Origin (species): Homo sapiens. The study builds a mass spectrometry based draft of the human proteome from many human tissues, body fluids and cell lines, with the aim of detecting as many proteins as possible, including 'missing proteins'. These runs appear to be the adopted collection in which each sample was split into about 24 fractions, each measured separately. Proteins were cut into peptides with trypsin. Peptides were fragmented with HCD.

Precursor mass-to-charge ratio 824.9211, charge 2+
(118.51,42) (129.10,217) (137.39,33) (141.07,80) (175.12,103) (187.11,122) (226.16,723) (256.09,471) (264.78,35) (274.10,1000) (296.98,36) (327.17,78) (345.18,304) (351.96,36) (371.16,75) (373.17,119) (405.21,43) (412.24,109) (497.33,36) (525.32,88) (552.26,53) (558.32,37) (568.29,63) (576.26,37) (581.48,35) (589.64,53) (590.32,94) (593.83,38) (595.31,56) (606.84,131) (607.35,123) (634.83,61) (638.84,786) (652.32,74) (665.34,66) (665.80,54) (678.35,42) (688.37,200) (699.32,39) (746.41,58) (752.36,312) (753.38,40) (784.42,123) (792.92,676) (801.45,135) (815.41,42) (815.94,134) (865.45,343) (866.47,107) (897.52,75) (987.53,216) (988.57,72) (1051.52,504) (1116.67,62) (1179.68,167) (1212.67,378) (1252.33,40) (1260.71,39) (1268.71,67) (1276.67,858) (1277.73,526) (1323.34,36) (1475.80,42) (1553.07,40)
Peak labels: {"274.10": "b3", "1276.67": "y10", "638.84": "y10 2+", "226.16": "internal-PK", "792.92": "prec-CH4SO 2+", "1051.52": "y8", "256.09": "b3-H2O", "1212.67": "y10-CH4SO", "865.45": "y7", "752.36": "y6", "345.18": "a4", "987.53": "y8-CH4SO", "688.37": "y11 2+", "801.45": "y7-CH4SO", "373.17": "b4", "175.12": "y1", "590.32": "y9 2+", "141.07": "b2-H2O", "665.34": "y5", "405.21": "y3"}
Likeliest peptide: GTDVPKWISIM[Oxidation]TER
Reliability: confident
Modified residues: oxidation on M11 | Formula: C72H117N19O23S | Theoretical neutral mass: 1647.8290 Da | Precursor mass error: -0.8 ppm | Share of listed intensity explained: 68% | Backbone bonds with an ion: 9 of 13